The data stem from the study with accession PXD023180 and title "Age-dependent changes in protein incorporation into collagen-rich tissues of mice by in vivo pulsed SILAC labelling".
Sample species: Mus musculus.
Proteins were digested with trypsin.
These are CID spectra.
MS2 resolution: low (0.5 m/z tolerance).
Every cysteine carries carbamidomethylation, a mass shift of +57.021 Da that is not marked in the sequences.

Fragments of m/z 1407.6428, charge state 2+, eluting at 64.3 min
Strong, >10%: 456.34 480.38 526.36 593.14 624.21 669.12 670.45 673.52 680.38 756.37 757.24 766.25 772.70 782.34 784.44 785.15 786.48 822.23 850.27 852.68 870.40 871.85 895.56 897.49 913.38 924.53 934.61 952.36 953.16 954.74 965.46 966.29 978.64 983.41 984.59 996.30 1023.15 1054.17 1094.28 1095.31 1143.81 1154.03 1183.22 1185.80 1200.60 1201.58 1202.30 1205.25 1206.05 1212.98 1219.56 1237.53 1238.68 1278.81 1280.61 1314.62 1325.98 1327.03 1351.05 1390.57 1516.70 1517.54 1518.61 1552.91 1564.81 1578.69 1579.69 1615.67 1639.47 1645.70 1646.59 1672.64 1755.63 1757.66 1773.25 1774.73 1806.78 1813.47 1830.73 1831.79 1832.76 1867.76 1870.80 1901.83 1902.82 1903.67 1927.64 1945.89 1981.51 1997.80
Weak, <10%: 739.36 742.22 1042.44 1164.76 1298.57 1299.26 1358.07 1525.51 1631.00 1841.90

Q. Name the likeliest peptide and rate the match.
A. {"EEEVEALLAGQEDSNGCINYEAFVK": "99%"}

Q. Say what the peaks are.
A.
739.36: y6-17
756.37: y6
757.24: y6 iso1
782.34: b7-18
870.40: y7
913.38: b8
983.41: y8
984.59: b9
1164.76: y21^2
1200.60: y10
1201.58: y10 iso1
1278.81: y23^2
1280.61: b12-18
1298.57: b12
1314.62: y11
1516.70: y13
1517.54: y13 iso1
1645.70: y14
1646.59: y14 iso1
1830.73: y16
1901.83: y17
1902.82: y17 iso1

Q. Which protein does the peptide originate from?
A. Myosin light chain 1/3, skeletal muscle isoform (Myl1, P05977), residues 159 to 183.

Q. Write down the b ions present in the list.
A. b8, b9 and b12.

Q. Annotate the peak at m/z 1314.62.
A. m/z 1314.62 is y11: the last 11 residues (NGCINYEAFVK), charge 1+.

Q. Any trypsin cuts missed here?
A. No, none.